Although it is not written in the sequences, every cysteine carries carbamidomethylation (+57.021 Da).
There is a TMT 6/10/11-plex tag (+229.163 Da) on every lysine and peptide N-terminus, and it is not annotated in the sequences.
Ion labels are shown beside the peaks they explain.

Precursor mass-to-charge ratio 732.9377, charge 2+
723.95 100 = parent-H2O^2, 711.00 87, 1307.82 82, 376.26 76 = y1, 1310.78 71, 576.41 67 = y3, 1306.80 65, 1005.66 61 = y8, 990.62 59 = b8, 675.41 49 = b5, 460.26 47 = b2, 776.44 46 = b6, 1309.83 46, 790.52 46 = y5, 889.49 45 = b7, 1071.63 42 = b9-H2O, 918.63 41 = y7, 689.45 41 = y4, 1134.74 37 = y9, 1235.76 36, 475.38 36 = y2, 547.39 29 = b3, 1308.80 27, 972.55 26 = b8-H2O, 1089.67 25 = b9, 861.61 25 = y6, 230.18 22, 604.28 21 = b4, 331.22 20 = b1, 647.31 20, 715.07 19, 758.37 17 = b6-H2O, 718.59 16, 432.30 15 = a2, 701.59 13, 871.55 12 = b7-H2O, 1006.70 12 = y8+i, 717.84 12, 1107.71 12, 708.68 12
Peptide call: TESGATLTVK - high, 99%
Modified residues: only the fixed ones
Chemical formula: C58[13C]8H115N13[15N]2O21
Calculated mass: 1463.8601 Da
Error: +0.5 ppm
Share of listed intensity explained: 65%
Protein match: Myosin-8 (Myh8, P13542)
Protein positions: 66-75
Precursor neutral mass: 1463.861 Da
Order not shown by the fragments: none

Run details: The specimen is from Mus musculus. enzyme=trypsin. Recorded with CID fragmentation (instrument: Orbitrap Fusion Lumos). Expect fragment mass errors of up to 0.5 m/z.